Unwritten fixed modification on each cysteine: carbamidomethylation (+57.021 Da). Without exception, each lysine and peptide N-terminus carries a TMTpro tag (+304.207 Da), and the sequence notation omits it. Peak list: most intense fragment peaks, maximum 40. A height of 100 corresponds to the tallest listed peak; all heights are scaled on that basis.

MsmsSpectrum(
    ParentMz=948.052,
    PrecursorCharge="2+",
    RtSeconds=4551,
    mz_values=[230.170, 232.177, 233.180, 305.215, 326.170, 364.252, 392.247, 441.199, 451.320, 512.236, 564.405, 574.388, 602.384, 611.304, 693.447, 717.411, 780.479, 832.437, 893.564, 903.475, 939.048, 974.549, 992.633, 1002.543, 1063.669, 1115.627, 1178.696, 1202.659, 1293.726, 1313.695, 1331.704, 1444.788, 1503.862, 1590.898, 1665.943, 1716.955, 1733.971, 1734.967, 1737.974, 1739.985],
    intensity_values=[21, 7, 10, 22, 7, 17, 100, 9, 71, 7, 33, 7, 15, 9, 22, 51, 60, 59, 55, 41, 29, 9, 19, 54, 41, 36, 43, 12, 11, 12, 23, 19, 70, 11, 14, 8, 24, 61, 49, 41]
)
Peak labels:
451.320 y1
564.405 y2
693.447 y3
780.479 y4
893.564 y5
992.633 y6
1063.669 y7
1178.696 y8
1293.726 y9
1503.862 y11
392.247 b1
602.384 b3
717.411 b4
832.437 b5
903.475 b6
1002.543 b7
1115.627 b8
1202.659 b9
1331.704 b10
1444.788 b11
1313.695 b10-H2O
364.252 a1
574.388 a3
974.549 a7
939.048 prec-H2O²⁺
326.170 internal-PLD
441.199 internal-PLDD
512.236 internal-PLDDA
611.304 internal-PLDDAV
305.215 tag ion
Interpretation: SPLDDAVLSELK
ID confidence: 0.99
Modified residues: only the fixed ones
Formula: C72[13C]14H145N15[15N]4O27
Theoretical neutral mass: 1894.0908 Da
Matched intensity: 80%
Backbone bonds with an ion: 10 of 11
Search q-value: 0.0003
Protein: ATP synthase peripheral stalk subunit OSCP, mitochondrial (Atp5po, Q9DB20)
Protein's organism: Mus musculus
Observed mass: 1894.089 Da
Peptide ends: one end was not made by the enzyme
Stretches of unproven order: P2-L3

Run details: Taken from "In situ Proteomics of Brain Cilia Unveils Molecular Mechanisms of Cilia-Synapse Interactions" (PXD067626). Sample: Mus musculus. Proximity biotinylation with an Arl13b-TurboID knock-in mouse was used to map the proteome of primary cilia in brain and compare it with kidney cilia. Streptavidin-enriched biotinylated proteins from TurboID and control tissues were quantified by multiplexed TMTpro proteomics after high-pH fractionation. Recorded for this sample: extract: streptavidin-enriched biotinylated proteins; fraction: fraction 6. The digest was prepared with trypsin. Precursors were fragmented using HCD.